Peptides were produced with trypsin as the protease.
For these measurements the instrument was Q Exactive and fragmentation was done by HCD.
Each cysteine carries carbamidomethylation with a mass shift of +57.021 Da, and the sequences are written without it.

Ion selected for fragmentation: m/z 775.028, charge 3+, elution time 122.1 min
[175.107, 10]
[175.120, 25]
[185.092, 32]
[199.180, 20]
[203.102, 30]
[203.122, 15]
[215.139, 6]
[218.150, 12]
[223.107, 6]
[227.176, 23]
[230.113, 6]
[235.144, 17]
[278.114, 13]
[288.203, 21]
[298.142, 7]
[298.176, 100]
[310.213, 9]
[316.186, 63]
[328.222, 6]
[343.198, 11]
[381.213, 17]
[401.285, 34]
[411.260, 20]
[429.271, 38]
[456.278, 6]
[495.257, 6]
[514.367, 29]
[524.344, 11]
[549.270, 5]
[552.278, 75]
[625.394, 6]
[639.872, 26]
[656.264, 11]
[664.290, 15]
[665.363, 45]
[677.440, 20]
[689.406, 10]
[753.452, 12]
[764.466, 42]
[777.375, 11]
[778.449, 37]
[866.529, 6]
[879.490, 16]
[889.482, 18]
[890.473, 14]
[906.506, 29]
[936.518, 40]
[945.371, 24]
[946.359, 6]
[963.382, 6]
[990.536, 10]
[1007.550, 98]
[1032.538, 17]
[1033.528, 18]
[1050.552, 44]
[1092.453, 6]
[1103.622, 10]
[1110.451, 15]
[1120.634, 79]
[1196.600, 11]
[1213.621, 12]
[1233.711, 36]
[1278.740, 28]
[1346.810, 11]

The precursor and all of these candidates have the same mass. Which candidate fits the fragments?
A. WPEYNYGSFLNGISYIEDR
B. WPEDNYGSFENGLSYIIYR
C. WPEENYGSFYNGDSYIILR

Select C (WPEENYGSFYNGDSYIILR).

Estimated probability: 0.99
Explained peaks:
m/z 175.120: y1
m/z 288.203: y2
m/z 401.285: y3
m/z 514.367: y4
m/z 656.264: b5
m/z 677.440: y5
m/z 764.466: y6
m/z 879.490: y7
m/z 936.518: y8
m/z 945.371: b8-H2O
m/z 946.359: b8-NH3
m/z 963.382: b8
m/z 1032.538: y9-H2O
m/z 1033.528: y9-NH3
m/z 1050.552: y9
m/z 1092.453: b9-H2O
m/z 1110.451: b9
m/z 1196.600: y10-NH3
m/z 1213.621: y10
Looks chimeric with: TTIILTQLIGNYAK (2+), giving b2 203.102, y2 218.150, b3 316.186, y3 381.213, b4 429.271, y4 495.257, y5 552.278, y6 665.363, y7 778.449, y8 906.506, y9 1007.550, y10 1120.634, y11 1233.711, y12 1346.810